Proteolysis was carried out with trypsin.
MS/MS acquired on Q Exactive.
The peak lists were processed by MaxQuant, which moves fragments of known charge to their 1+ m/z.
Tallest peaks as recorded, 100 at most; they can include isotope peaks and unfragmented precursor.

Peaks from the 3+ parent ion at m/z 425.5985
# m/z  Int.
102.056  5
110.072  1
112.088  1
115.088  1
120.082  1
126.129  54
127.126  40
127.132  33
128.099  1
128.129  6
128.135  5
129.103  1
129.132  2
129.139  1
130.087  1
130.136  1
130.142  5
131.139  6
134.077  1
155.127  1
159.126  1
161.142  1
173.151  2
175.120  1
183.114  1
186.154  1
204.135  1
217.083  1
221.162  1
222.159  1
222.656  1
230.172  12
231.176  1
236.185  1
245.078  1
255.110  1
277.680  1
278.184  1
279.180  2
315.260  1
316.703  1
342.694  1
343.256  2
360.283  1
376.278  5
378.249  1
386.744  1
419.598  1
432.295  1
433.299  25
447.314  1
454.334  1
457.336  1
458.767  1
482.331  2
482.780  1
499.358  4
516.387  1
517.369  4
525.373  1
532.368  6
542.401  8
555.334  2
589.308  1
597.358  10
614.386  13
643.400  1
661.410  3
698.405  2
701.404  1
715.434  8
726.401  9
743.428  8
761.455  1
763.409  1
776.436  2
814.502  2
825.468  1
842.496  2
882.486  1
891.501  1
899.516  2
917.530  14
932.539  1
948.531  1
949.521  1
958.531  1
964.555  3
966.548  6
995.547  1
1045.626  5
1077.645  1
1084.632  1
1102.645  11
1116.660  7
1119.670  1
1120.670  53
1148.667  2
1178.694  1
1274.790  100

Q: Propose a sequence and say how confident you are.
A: [TMT6plex]-LRDEVGK[TMT6plex] [0.90]; else [TMT6plex]-IRDEVGK[TMT6plex] [0.05]

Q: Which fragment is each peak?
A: 102.056: imm(E); 112.088: imm(R-NH3); 126.129: reporter; 127.126: reporter; 127.132: reporter; 128.129: reporter; 128.135: reporter; 129.132: reporter; 129.139: reporter; 130.136: reporter; 130.142: reporter; 131.139: reporter; 230.172: intact tag; 231.176: intact tag iso1; 315.260: a1; 343.256: b1; 376.278: y1; 419.598: p-H2O^3+; 433.299: y2; 482.331: b2-NH3; 499.358: b2; 532.368: y3; 597.358: b3-NH3; 614.386: b3; 643.400: y4-H2O; 661.410: y4; 715.434: a4; 726.401: b4-NH3; 743.428: b4; 776.436: y5; 814.502: a5; 825.468: b5-NH3; 842.496: b5; 882.486: b6-NH3; 899.516: b6; 932.539: y6; 1274.790: p

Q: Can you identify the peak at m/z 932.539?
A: The ion observed at m/z 932.539 is y6. It represents the last 6 residues (RDEVGK), charge 1+.

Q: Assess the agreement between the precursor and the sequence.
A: Calc. m/z 425.5993, error -1.8 ppm.

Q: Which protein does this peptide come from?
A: Small ribosomal subunit protein uS13 (rpsM, Q0K642), residues 56 to 62 (shared; other genes: 1).

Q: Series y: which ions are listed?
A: y1, y2, y3, y4, y5 and y6.